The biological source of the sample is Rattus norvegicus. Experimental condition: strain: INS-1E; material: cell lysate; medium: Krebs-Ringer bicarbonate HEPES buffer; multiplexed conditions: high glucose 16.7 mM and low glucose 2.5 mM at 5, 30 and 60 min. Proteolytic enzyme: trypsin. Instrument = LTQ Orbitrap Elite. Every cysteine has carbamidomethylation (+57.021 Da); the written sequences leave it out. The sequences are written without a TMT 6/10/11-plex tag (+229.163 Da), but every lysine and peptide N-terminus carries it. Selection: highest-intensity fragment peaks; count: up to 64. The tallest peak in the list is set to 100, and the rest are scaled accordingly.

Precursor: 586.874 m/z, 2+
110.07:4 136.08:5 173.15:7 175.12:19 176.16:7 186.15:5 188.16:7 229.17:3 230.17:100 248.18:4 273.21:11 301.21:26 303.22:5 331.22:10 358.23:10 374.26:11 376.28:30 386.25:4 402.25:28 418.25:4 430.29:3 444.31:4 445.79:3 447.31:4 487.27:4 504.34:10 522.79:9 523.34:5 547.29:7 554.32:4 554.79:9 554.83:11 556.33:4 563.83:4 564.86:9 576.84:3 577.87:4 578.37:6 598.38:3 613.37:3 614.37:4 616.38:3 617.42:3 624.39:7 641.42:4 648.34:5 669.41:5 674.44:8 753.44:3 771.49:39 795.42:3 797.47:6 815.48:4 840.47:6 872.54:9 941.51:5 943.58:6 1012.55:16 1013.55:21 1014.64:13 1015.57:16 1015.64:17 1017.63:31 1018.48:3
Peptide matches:
1. ATPGLQK (confident)
Formula: C47[13C]8H95N11[15N]2O14 | Explained intensity: 47% | Protein: Nuclear pore complex protein (Nup107, A0ABK0KZR7) | Position in protein: 237-243 | Organism: Rattus norvegicus
Fragment annotation:
110.07 4 ?
136.08 5 ?
173.15 7 ?
175.12 19 ?
176.16 7 ?
186.15 5 ?
188.16 7 ?
229.17 3 ?
230.17 100 whole tag
248.18 4 ?
273.21 11 a1
301.21 26 b1
303.22 5 ?
331.22 10 ?
358.23 10 ?
374.26 11 a2
376.28 30 y1
386.25 4 y5 2+
402.25 28 b2
418.25 4 ?
430.29 3 ?
444.31 4 ?
445.79 3 ?
447.31 4 ?
487.27 4 ?
504.34 10 y2
522.79 9 ?
523.34 5 ?
547.29 7 ?
554.32 4 ?
554.79 9 ?
554.83 11 ?
556.33 4 b4
563.83 4 ?
564.86 9 ?
576.84 3 ?
577.87 4 prec-H2O 2+
578.37 6 ?
598.38 3 ?
613.37 3 ?
614.37 4 ?
616.38 3 ?
617.42 3 y3
624.39 7 ?
641.42 4 a5
648.34 5 ?
669.41 5 b5
674.44 8 y4
753.44 3 ?
771.49 39 y5
795.42 3 ?
797.47 6 b6
815.48 4 ?
840.47 6 ?
872.54 9 y6
941.51 5 ?
943.58 6 ?
1012.55 16 ?
1013.55 21 ?
1014.64 13 ?
1015.57 16 ?
1015.64 17 ?
1017.63 31 ?
1018.48 3 ?